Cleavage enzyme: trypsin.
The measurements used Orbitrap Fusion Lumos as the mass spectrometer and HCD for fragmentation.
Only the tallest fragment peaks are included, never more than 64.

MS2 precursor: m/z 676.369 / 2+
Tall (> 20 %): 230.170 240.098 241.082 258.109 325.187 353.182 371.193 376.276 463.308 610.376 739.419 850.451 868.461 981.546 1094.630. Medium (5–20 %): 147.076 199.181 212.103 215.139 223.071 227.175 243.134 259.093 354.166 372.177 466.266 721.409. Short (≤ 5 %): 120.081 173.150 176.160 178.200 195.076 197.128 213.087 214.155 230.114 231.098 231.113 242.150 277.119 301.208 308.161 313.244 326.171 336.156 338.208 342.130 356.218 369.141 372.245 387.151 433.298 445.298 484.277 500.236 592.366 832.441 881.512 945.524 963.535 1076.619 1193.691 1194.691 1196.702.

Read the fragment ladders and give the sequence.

The precursor at m/z 676.369, charge 2+, has a neutral mass of 1350.723 Da.

Stepping through the y ions from the C-terminus, beginning from water plus a proton (19.018):
y1 376.276: +357.258 = K(+229.16)
y2 463.308: +87.032 = S
y3 610.376: +147.068 = F
y4 739.419: +129.043 = E
y5 868.461: +129.042 = E
y6 981.546: +113.085 = L/I
y7 1094.630: +113.084 = L/I
How far from the last y ion to MH+? 257.10 = a gap (could be A + W, or C(+57.02) + P, or E + Q, in either order)

b fragments, read from the N-terminus, starting with one proton (1.007):
b2 258.109: +257.102 = a gap (could be A + W, or C(+57.02) + P, or E + Q, in either order)
b3 371.193: +113.084 = L/I
b4 484.277: +113.084 = L/I

Partial sequence: <257.102>LLEEFSK(tmt). L stands for leucine or isoleucine, which have the same mass.

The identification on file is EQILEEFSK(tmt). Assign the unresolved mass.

257.102 Da is EQ, whose residues add up to 257.101.
Total: 1350.723 Da calculated, 1350.723 Da from the precursor.

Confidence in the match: almost certain, 99%
Assignments: 120.081 = imm(F) | 199.181 = IL-CO internal | 214.155 = QI-CO internal | 215.139 = LE-CO internal | 227.175 = IL internal | 230.114 = a2 | 230.170 = cleaved tag | 231.098 = EE-CO internal | 240.098 = b2-H2O | 241.082 = b2-NH3 | 242.150 = QI internal | 243.134 = LE internal | 258.109 = b2 | 259.093 = EE internal | 277.119 = EF internal | 338.208 = ILE-H2O internal | 353.182 = b3-H2O | 354.166 = b3-NH3 | 356.218 = ILE internal | 371.193 = b3 | 372.177 = LEE internal | 376.276 = y1 | 445.298 = y2-H2O | 463.308 = y2 | 466.266 = b4-H2O | 484.277 = b4 | 592.366 = y3-H2O | 610.376 = y3 | 721.409 = y4-H2O | 739.419 = y4 | 850.451 = y5-H2O | 868.461 = y5 | 963.535 = y6-H2O | 981.546 = y6 | 1076.619 = y7-H2O | 1094.630 = y7